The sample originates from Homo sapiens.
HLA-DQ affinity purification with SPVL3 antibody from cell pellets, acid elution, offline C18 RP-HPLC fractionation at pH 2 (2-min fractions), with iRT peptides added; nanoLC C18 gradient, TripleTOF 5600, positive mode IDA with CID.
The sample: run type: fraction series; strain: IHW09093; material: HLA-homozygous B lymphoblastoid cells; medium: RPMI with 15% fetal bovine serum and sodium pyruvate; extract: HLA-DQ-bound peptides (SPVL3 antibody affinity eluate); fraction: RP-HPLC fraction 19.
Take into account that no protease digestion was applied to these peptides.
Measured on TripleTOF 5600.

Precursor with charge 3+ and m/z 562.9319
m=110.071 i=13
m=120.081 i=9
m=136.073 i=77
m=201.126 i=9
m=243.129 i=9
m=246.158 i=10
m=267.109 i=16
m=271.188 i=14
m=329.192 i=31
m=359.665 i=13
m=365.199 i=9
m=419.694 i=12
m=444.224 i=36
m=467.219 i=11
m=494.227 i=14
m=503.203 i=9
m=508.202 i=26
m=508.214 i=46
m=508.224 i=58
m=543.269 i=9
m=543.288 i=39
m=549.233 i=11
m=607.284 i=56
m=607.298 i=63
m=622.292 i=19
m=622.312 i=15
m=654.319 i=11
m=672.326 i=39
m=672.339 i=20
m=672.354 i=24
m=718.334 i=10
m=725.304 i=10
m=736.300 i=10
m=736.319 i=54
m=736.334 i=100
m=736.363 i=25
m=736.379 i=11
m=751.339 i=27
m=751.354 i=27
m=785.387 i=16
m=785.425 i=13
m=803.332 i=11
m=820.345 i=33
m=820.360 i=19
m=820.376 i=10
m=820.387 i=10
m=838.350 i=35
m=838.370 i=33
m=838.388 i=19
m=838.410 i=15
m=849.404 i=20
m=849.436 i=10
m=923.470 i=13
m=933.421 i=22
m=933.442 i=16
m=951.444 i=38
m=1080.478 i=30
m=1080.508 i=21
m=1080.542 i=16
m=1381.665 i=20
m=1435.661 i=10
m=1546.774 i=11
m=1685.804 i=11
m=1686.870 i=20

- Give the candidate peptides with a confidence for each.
  LNHEQESLEVDM[+15.9949]AR (confidence 0.99)

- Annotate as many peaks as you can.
  110.07 [imm(H)], 246.16 [y2], 329.19 [y3-64], 359.67 [y6-18^2+], 365.20 [b3], 419.69 [b7^2+], 444.22 [y4-64], 467.22 [b8-18^2+], 494.23 [b4], 508.21 [y4], 543.29 [y5-64], 607.28 [y5], 622.29 [b5], 672.33 [y6-64], 718.33 [y6-18], 736.33 [y6], 751.34 [b6], 785.43 [y7-64], 820.36 [b7-18], 838.37 [b7], 849.40 [y7], 923.47 [a8], 933.44 [b8-18], 951.44 [b8], 1080.51 [b9]